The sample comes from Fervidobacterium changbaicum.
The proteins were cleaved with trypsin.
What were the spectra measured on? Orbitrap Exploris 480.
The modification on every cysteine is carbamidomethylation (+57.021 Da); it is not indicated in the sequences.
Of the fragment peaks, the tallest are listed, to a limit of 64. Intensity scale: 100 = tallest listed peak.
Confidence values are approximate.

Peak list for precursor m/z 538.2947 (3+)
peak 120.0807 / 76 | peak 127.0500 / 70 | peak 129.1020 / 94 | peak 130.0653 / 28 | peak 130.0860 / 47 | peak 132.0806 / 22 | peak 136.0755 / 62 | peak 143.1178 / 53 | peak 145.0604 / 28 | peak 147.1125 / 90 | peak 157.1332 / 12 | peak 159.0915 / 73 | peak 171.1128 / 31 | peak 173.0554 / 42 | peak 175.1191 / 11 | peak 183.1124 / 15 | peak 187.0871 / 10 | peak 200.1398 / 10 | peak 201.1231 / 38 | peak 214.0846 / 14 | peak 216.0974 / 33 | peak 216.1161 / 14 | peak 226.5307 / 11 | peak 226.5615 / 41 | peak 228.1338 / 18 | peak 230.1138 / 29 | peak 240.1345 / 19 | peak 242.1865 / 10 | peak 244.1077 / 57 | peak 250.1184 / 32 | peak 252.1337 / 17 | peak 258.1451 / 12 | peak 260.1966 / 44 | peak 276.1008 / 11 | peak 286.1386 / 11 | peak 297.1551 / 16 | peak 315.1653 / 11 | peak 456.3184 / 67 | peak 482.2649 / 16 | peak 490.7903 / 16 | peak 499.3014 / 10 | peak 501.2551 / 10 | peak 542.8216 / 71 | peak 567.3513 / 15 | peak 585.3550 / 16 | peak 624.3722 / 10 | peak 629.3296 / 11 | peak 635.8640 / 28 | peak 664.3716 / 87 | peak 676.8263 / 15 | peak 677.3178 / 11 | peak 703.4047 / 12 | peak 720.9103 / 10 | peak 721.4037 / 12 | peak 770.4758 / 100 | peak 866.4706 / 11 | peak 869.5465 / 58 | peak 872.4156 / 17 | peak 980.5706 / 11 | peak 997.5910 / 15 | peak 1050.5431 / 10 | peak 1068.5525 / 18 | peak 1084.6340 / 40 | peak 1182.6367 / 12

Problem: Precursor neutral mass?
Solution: 1611.862 Da, calculated as (m/z − 1.00728) × 3.

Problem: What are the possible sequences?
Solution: GDLGWSQVGKEPVLK, 99%

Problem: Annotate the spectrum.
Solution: 129.10 is y1-H2O; 130.09 is y1-NH3; 143.12 is internal LG-CO; 145.06 is a2; 147.11 is y1; 159.09 is imm W; 171.11 is internal LG; 173.06 is b2; 200.14 is internal QV-CO; 216.10 is internal SQ; 228.13 is internal QV; 242.19 is y2-H2O; 244.11 is internal GW; 258.15 is a3; 260.20 is y2; 286.14 is b3; 297.16 is internal SQV-H2O; 315.17 is internal SQV; 456.32 is y4; 490.79 is y9-NH3(2+); 499.30 is y9(2+); 542.82 is y10(2+); 567.35 is y5-H2O; 585.36 is y5; 635.86 is y11(2+); 664.37 is y12(2+); 720.91 is y13(2+); 770.48 is y7; 869.55 is y8; 980.57 is y9-NH3; 997.59 is y9; 1084.63 is y10

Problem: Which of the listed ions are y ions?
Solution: y1, y2, y4, y5, y7, y8, y9, y10, y11, y12 and y13.

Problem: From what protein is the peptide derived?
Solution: ABC transporter permease (CBS1_10000, A0ABX5QU59), residues 80 to 94.

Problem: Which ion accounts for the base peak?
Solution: Ion: y7. m/z: 770.4758. Corresponds to the last 7 residues (GKEPVLK), charge 1+.

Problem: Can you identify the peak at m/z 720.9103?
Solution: The ion y13(2+) gives the peak at m/z 720.9103; it corresponds to the last 13 residues (LGWSQVGKEPVLK), charge 2+.